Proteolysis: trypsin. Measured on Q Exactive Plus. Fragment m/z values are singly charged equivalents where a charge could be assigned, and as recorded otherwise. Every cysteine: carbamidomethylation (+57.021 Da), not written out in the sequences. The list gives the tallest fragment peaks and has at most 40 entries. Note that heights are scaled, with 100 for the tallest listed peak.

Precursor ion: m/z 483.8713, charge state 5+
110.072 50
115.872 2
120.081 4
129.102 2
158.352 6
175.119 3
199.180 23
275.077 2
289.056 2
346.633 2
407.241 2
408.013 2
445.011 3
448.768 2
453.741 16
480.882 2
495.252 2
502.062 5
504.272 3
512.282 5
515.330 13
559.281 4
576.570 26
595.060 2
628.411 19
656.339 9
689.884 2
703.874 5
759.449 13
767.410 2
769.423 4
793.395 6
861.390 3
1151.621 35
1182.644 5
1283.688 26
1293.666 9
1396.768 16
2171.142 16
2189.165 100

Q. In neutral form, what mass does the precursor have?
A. 2414.320 Da. Working: subtract the proton mass 1.00728 from the m/z, then multiply by 5.

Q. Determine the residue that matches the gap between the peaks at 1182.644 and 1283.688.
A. A residue mass of 101.048, that of threonine (T), matches the observed gap of 101.044.

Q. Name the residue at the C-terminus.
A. R, that is, arginine.

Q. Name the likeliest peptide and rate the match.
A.
- LIARDEALHLTGTQHMLNLLR, probability 0.99

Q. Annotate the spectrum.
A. 2189.165 y19, 110.072 immonium H, 1151.621 y20^2+, 1283.688 y11, 199.180 a2, 628.411 y5, 2171.142 y19-H2O, 1396.768 y12, 515.330 y4, 759.449 y6, 1182.644 y10, 769.423 b7, 175.119 y1, 504.272 y8-NH3^2+, 767.410 y13^2+, 689.884 y12-H2O^2+, 448.768 y7^2+

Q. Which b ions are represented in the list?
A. b7.